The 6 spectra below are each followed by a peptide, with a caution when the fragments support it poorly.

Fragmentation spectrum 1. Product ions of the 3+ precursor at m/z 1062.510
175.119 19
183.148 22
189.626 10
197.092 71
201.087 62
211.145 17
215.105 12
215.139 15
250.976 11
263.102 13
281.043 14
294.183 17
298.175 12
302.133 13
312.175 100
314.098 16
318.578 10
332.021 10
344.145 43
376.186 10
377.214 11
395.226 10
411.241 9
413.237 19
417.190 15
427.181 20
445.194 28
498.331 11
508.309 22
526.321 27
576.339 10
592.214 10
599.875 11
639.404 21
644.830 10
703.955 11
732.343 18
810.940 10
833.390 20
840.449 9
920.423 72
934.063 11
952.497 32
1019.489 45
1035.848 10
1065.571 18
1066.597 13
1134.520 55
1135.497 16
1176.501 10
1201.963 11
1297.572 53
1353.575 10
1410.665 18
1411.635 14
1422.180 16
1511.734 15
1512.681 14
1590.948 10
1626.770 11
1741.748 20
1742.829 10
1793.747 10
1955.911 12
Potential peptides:
#1 (+42.01)-TAETPITTLIFDVDDTLYDVSTGFTDHR, probability 99%
Modified residues: acetylation on the N-terminus | Chemical formula: C141H213N33O51 | Order not shown by the fragments: T1-A2, P5-V13, D14-T16, G23-D26
Explained peaks: y1 175.119 | int PI-CO 183.148 | b2-H2O 197.092 | int AE 201.087 | int PI 211.145 | b2 215.105 | int IT 215.139 | int FD 263.102 | int AET 302.133 | y2 312.175 | b3 344.145 | int IFD 376.186 | int TPIT 413.237 | b4-H2O 427.181 | b4 445.194 | int PITTL 526.321 | int PITTLI 639.404 | y6 732.343 | y7 833.390 | y8 920.423 | b9-H2O 952.497 | y9 1019.489 | b10-H2O 1065.571 | y10 1134.520 | y11 1297.572 | y12 1410.665 | y15 1741.748

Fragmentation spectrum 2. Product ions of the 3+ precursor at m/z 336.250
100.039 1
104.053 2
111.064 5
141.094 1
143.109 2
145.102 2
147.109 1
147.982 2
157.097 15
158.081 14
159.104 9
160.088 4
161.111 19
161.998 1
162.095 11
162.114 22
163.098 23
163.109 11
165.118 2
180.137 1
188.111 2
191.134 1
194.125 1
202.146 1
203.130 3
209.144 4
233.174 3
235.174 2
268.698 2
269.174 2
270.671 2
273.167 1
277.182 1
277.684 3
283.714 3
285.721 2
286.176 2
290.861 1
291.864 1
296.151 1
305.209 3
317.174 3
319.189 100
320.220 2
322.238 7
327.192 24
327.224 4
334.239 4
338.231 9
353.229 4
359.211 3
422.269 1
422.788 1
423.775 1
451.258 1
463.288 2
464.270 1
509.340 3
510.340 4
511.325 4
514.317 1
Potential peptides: unknown

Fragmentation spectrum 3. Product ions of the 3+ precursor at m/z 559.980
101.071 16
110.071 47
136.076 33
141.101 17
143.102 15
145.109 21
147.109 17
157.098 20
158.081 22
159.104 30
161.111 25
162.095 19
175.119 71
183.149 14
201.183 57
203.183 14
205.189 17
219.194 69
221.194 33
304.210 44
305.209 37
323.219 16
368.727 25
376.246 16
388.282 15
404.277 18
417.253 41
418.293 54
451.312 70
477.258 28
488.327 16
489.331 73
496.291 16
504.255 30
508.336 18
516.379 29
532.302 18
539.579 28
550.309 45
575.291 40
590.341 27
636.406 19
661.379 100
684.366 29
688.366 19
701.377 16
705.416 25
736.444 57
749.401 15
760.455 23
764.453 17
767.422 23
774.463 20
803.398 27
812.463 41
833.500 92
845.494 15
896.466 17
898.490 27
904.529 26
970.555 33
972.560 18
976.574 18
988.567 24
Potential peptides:
#1 (+304.21)-IAFQFDGSGK(+304.21), probability 80%
#2 none of these, probability 20%
Explained peaks: imm(Q) 101.071 | intact tag 305.209 | b1 418.293 | y1 451.312 | b2 489.331 | y2 508.336 | b3 636.406 | y5-H2O 749.401 | b4 764.453 | y5 767.422 | y6-H2O 896.466

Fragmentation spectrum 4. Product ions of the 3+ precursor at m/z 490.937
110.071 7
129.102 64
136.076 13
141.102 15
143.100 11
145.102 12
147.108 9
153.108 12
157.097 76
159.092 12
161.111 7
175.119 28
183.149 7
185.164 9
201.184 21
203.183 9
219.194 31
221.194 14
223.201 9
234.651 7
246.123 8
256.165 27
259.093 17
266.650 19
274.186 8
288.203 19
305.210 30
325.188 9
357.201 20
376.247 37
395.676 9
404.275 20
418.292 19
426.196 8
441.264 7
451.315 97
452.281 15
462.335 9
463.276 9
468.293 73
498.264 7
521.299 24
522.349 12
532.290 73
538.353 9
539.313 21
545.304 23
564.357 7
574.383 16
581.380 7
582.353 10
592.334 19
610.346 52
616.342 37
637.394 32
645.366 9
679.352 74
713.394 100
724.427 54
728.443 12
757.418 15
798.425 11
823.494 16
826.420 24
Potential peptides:
#1 (+304.21)-ASTDFLPM(+15.99)IR, probability 80%
#2 none of these, probability 20%
Explained peaks: y1 175.119 | y4-CH4SO++ 234.651 | y4++ 266.650 | y2 288.203 | intact tag 305.210 | b1 376.247 | b2 463.276 | y4-CH4SO 468.293 | y4 532.290 | y5 645.366 | b4 679.352 | y6-CH4SO 728.443 | a5 798.425 | b5 826.420

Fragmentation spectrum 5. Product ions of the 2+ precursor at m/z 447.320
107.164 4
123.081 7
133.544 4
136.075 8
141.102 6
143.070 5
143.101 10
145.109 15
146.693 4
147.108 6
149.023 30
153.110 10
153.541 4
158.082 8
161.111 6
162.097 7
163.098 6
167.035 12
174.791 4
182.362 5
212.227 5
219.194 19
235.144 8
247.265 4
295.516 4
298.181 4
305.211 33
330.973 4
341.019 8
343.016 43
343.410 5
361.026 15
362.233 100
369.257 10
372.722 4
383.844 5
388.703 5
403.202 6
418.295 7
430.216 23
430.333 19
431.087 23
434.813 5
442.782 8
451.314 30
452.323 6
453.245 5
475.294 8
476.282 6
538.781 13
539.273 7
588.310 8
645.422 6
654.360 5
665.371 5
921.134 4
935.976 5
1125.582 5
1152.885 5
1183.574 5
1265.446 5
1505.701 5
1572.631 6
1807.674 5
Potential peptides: not identified

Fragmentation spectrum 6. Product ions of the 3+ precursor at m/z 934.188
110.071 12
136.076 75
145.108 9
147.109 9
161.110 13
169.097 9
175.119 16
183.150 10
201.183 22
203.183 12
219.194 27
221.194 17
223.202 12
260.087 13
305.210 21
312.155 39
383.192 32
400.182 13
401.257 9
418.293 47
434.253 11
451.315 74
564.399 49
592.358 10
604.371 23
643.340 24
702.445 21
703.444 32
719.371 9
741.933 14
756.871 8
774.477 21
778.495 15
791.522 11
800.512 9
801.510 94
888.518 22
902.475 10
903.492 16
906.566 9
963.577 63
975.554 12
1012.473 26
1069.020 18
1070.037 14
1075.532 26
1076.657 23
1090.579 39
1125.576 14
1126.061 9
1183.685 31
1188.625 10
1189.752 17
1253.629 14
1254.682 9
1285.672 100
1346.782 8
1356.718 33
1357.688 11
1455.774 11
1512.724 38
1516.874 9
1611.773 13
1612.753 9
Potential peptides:
#1 (+304.21)-LWVANSDYSGDVLIGDNIIK(+304.21), probability 99%
Modified residues: an iTRAQ 8-plex tag on the N-terminus and an iTRAQ 8-plex tag on K20 | Chemical formula: C113[13C]14H202N30[15N]2O38 | Order not shown by the fragments: S9-D11, N17-I18
Explained peaks: imm(Y) 136.076 | int SGD 260.087 | intact tag 305.210 | int IGDN 400.182 | b1 418.293 | y1 451.315 | y2 564.399 | b2 604.371 | b3 703.444 | b4 774.477 | y4 791.522 | b5 888.518 | y5 906.566 | y6 963.577 | b6 975.554 | y7 1076.657 | b7 1090.579 | y8 1189.752 | b8 1253.629 | b11 1512.724 | b12 1611.773

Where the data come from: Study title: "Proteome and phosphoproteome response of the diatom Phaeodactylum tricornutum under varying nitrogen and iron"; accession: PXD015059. Biological source: Phaeodactylum tricornutum. Digestion of the proteins employed trypsin. Instrument of acquisition: LTQ Orbitrap Velos.